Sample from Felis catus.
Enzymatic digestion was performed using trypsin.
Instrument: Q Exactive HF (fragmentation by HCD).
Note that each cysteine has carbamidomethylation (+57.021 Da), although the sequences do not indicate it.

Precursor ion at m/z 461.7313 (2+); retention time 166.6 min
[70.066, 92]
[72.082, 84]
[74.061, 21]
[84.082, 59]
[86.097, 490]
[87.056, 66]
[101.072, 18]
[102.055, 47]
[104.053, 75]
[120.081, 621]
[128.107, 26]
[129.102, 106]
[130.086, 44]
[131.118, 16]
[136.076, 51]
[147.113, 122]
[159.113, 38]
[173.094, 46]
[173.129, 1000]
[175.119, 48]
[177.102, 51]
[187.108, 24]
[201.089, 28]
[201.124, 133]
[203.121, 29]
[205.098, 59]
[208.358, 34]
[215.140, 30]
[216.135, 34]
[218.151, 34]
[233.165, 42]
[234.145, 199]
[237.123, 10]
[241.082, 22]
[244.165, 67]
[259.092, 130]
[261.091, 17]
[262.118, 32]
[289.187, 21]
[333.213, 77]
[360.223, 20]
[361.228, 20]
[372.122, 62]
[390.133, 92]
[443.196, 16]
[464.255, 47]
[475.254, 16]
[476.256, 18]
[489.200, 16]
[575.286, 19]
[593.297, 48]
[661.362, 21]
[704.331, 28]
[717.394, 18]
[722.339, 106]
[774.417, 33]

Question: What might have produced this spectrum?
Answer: SLEEMVSK [99%]

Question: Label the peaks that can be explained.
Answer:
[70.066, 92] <?>
[72.082, 84] <imm V>
[74.061, 21] <?>
[84.082, 59] <imm K-NH3>
[86.097, 490] <imm L/I>
[87.056, 66] <?>
[101.072, 18] <?>
[102.055, 47] <imm E>
[104.053, 75] <imm M>
[120.081, 621] <?>
[128.107, 26] <?>
[129.102, 106] <y1-H2O>
[130.086, 44] <y1-NH3>
[131.118, 16] <?>
[136.076, 51] <?>
[147.113, 122] <y1>
[159.113, 38] <int. VS-CO>
[173.094, 46] <?>
[173.129, 1000] <a2>
[175.119, 48] <?>
[177.102, 51] <?>
[187.108, 24] <int. VS>
[201.089, 28] <?>
[201.124, 133] <b2>
[203.121, 29] <?>
[205.098, 59] <?>
[208.358, 34] <?>
[215.140, 30] <?>
[216.135, 34] <y2-H2O>
[218.151, 34] <?>
[233.165, 42] <?>
[234.145, 199] <y2>
[237.123, 10] <?>
[241.082, 22] <int. EE-H2O>
[244.165, 67] <?>
[259.092, 130] <int. EE>
[261.091, 17] <int. EM>
[262.118, 32] <?>
[289.187, 21] <?>
[333.213, 77] <y3>
[360.223, 20] <?>
[361.228, 20] <?>
[372.122, 62] <int. EEM-H2O>
[390.133, 92] <int. EEM>
[443.196, 16] <?>
[464.255, 47] <y4>
[475.254, 16] <?>
[476.256, 18] <?>
[489.200, 16] <int. EEMV>
[575.286, 19] <y5-H2O>
[593.297, 48] <y5>
[661.362, 21] <?>
[704.331, 28] <y6-H2O>
[717.394, 18] <?>
[722.339, 106] <y6>
[774.417, 33] <?>
Probably mixed in: FGGALDAAAK (2+, m/z 460.75): 205.098 = b2, 218.151 = y2, 262.118 = b3, 289.187 = y3, 360.223 = y4, 475.254 = y5